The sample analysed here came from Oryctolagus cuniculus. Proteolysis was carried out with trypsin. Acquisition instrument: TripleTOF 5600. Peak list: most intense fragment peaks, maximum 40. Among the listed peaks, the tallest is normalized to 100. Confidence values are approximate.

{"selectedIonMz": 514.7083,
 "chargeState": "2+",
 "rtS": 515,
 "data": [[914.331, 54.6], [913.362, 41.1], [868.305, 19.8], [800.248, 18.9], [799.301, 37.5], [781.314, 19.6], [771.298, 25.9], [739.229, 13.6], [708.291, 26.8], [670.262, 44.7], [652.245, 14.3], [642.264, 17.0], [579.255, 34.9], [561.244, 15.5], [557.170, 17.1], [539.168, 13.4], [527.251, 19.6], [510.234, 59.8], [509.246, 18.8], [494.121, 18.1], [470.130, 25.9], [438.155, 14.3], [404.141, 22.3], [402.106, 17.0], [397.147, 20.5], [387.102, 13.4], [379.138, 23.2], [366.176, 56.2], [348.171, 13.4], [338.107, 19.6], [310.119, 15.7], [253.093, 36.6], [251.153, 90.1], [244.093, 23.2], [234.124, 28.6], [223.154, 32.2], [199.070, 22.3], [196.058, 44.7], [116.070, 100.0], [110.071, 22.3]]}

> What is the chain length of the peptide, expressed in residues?
Length: 9 residues.

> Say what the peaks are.
y1 = 116.07; b2 = 251.15; b3 = 366.18; b5 = 510.23; b6 = 670.26; b7 = 799.30; b8 = 913.36; b3-H2O = 348.17; b6-H2O = 652.25; a2 = 223.15; a6 = 642.26; internal EN = 244.09; internal HD = 253.09; internal HDGS = 397.15; H immonium = 110.07

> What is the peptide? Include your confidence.
LHDGSC[Carbamidomethyl]ENP
Match confidence: 0.99
Other candidates: n/a

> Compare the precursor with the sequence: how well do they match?
The expected m/z is 514.7087, making the error -0.8 ppm.